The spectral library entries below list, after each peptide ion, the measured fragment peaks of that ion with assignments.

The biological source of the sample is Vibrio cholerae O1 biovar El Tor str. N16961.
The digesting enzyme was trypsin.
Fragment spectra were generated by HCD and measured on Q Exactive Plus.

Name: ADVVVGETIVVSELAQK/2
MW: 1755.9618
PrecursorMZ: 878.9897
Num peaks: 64
101.070 3 imm. Q
102.054 3 imm. E
110.071 3
120.080 14
129.102 16 y1-18
130.085 3 y1-17
136.075 13
147.111 6 y1
159.091 6
171.148 10 int VV-28
187.070 7 b2
199.143 10 int VV
200.101 3 int AQ
201.123 3
204.133 3
215.138 9 int TI
240.096 6
258.107 11
258.143 15 a3
275.169 6 y2
286.138 100 b3
313.187 3 int LAQ
314.169 8 int DVV
325.186 3
339.201 3
340.185 8
343.158 3
346.207 13 y3
353.179 8
357.211 21 a4
369.175 3
371.191 3
385.205 69 b4
401.200 3 int GETI
413.236 2 int DVVV
442.227 7 int ELAQ
456.279 8 a5
459.289 15 y4
466.263 6 b5-18
482.255 6
484.273 12 b5
500.266 3
571.268 3
588.329 9 y5
599.336 8
645.387 6
675.362 30 y6
744.462 3
753.370 8 b8-18
774.429 29 y7
848.473 6
866.451 6 b9-18
873.500 35 y8
938.484 3
986.584 15 y9
999.524 2
1087.621 25 y10
1216.683 10
1217.654 7
1255.671 7 y12-18
1273.396 2
1273.691 75 y12
1372.756 38 y13
1471.794 3
Est. probability: 99%

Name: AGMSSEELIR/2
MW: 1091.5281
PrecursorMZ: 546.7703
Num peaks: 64
101.071 5 a2
102.055 2 imm. E
104.053 59 imm. M
110.071 3
113.071 6
119.081 4
120.080 5
129.065 6 b2
129.102 9
130.086 3
136.075 6
146.063 2
147.112 6
157.061 2 int SS-18
157.133 2
158.091 2 y1-17
159.091 3
161.074 5 int GM-28
171.076 2
175.071 2 int SS
175.118 20 y1
185.127 2
185.164 2
189.069 3 int GM
191.084 5 int MS-28
195.076 2
201.122 3
207.111 2
215.084 4
216.097 2
217.081 2 int SE
219.079 5 int MS
230.112 5
260.105 5 b3
271.176 2 y2-17
276.100 3 int GMS
288.201 7 y2
304.158 2
317.218 2
329.125 3 b4-18
333.190 2
347.135 2 b4
401.285 9 y3
448.212 3
459.210 2 int SEEL
518.271 3
530.328 17 y4
563.240 3
641.363 2 y5-18
659.370 19 y5
676.318 4
701.369 2
714.421 3
728.396 3 y6-18
746.401 49 y6
797.410 6
815.422 8 y7-18
833.433 100 y7
843.421 3
862.447 6
907.484 2
946.459 2 y8-18
964.472 8 y8
1021.495 9 y9
Est. probability: 99%

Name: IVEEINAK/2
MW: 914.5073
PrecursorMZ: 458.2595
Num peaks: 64
101.071 4
102.055 8 imm. E
110.071 5
120.080 28
129.065 4
129.102 15 y1-18
130.086 4 y1-17
136.075 4
147.112 9 y1
150.988 7
162.090 9
168.014 9
175.118 10
185.164 100 a2
200.139 4 y2-18
201.122 6 y2-17
207.112 83
213.159 20 b2
218.149 30 y2
221.128 4
229.117 3
231.043 5
235.106 6
240.096 12
244.165 12
254.123 3
258.107 11
271.149 4
315.164 4 y3-17
332.190 6 y3
333.174 22
353.179 7
357.174 5 int EIN
385.191 4
411.243 6
440.289 4
445.274 4 y4
446.258 11
468.208 5
486.225 9
505.250 5
514.235 9
556.313 4 y5-18
557.302 3
567.199 6
574.321 7 y5
585.292 4
611.362 4
619.290 10
661.390 9
663.230 4
664.215 11
666.368 4
681.241 60
684.367 5
685.350 13 y6-18
702.375 20
703.361 48 y6
716.393 4
720.337 8
748.335 9
801.443 5
802.429 19 y7
828.302 5
Est. probability: 99%